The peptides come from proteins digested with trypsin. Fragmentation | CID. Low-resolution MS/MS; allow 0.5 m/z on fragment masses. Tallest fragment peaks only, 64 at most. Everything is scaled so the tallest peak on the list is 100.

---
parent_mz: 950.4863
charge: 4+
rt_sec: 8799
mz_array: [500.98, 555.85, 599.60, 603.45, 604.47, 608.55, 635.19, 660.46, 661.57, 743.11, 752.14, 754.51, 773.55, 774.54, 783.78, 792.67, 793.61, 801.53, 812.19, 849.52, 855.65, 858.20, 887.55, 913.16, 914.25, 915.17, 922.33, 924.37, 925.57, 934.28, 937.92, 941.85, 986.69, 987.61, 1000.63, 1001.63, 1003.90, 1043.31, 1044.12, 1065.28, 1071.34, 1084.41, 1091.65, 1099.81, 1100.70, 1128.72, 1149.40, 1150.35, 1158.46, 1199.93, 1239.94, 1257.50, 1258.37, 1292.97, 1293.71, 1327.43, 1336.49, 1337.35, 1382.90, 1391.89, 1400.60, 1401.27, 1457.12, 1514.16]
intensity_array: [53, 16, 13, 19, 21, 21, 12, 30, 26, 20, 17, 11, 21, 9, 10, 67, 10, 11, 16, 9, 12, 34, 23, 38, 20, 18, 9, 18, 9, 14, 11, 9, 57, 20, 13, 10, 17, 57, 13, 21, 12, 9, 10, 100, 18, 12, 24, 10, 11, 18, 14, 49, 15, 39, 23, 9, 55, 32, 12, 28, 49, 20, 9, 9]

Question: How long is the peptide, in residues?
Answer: Number of residues: 32.

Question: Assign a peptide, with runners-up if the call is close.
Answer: [+304.2071]-AGGLGLNLQSADTVIIFDSDWNPHQDLQAQDR
Estimated probability: 0.99

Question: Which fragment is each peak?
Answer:
* 500.98 = b8²⁺
* 603.45 = b4
* 604.47 = y10²⁺
* 660.46 = b5
* 754.51 = y12²⁺
* 773.55 = b6
* 774.54 = b6 M+1
* 812.19 = y13²⁺
* 855.65 = y14²⁺
* 858.20 = b15²⁺
* 887.55 = b7
* 913.16 = y15²⁺
* 986.69 = y16²⁺
* 1000.63 = b8
* 1001.63 = b8 M+1
* 1043.31 = y17²⁺
* 1099.81 = y18²⁺
* 1128.72 = b9
* 1149.40 = y19²⁺
* 1199.93 = y20²⁺
* 1239.94 = b21²⁺
* 1257.50 = y21²⁺
* 1292.97 = y22²⁺
* 1336.49 = y23²⁺ or b23-H2O²⁺
* 1400.60 = y24²⁺
* 1457.12 = y25²⁺
* 1514.16 = y26²⁺

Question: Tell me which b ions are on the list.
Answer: b4, b5, b6, b7, b8, b9, b15 and b21.

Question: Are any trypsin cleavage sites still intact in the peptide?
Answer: There are none.

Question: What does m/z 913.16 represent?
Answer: The identity of the m/z 913.16 peak is y15²⁺: the last 15 residues (DSDWNPHQDLQAQDR), charge 2+.